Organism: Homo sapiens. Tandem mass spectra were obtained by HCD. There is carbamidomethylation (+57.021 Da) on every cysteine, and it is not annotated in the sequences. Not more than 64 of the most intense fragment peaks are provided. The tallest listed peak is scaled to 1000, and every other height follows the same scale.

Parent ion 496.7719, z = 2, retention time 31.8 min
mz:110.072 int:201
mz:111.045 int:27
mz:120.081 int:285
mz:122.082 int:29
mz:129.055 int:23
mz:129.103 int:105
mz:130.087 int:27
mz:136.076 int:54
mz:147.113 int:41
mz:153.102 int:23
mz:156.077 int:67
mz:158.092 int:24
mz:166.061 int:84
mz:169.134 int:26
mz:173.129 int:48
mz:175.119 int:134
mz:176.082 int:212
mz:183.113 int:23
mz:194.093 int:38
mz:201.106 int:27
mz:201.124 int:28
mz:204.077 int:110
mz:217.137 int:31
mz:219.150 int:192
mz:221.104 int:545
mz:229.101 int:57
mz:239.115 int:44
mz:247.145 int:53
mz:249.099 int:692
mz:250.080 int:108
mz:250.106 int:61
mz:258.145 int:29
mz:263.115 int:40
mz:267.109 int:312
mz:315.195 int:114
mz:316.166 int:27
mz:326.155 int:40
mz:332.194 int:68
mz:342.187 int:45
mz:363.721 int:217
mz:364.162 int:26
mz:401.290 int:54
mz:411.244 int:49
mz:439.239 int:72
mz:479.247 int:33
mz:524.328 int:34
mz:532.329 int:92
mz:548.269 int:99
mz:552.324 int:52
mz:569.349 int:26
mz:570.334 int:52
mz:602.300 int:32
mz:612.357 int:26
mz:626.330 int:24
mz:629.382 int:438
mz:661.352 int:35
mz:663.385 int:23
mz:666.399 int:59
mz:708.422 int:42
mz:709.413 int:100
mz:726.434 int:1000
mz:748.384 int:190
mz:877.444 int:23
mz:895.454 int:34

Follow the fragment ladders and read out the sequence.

The neutral mass is 991.529 Da for the 2+ precursor at m/z 496.7719.

y ions in order from the C-terminus, measured from water plus a proton (19.018):
y1 175.119: +156.101 = R
y3 401.290: +226.171 = a gap consistent with L/I + L/I
y4 532.329: +131.039 = M
y5 629.382: +97.053 = P
y6 726.434: +97.052 = P
MH+ - last y ion: 266.10 = a gap, perhaps E + H

b ions in order from the N-terminus, measured from a proton (1.007):
b2 267.109: +266.102 = a gap, perhaps E + H
b3 364.162: +97.053 = P

These steps get as far as [266.102]PPM[226.171]R, leaving the gaps open.

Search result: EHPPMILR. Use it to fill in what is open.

266.102 Da is EH, whose residues add up to 266.102.
226.171 Da is IL, whose residues add up to 226.168.
The peptide's calculated mass is 991.527 Da.

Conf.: 99%
Ion assignments: [(110.072, "immonium H"), (158.092, "y1-NH3"), (175.119, "y1"), (201.106, "int. PM-CO"), (229.101, "int. PM"), (239.115, "a2"), (249.099, "b2-H2O"), (267.109, "b2"), (315.195, "y5²⁺"), (326.155, "int. PPM"), (342.187, "int. PMI"), (363.721, "y6²⁺"), (364.162, "b3"), (401.290, "y3"), (439.239, "int. PPMI"), (532.329, "y4"), (552.324, "int. PPMIL"), (612.357, "y5-NH3"), (629.382, "y5"), (709.413, "y6-NH3"), (726.434, "y6")]